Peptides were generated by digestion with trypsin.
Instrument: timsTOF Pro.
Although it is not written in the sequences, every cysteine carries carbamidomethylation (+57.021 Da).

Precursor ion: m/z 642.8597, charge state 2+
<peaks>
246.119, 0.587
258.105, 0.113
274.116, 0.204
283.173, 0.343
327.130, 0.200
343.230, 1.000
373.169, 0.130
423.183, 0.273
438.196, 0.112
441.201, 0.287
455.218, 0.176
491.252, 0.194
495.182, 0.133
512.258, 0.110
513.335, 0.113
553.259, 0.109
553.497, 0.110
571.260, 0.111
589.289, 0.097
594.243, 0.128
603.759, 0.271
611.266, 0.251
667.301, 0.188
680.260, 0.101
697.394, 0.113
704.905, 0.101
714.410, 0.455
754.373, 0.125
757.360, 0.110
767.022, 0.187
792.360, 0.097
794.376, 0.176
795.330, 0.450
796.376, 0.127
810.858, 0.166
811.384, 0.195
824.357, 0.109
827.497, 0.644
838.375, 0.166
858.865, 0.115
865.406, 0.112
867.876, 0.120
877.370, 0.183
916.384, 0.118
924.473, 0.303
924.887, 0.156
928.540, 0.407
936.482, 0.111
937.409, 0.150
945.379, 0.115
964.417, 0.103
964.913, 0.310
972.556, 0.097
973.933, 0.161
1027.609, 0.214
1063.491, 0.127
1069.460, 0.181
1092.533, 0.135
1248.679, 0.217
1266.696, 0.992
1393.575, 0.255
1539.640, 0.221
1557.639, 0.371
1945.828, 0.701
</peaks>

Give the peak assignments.
258.105 b2
343.230 y3
513.335 y5
714.410 y7
754.373 b7-H2O
811.384 b8-H2O
827.497 y8
924.473 b9-H2O
928.540 y9
1027.609 y10

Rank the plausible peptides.
1. QEVTLNSGIPVK | 0.99

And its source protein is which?
NTR domain-containing protein (A0A8C9XU68, Sander lucioperca), residues 642 to 653.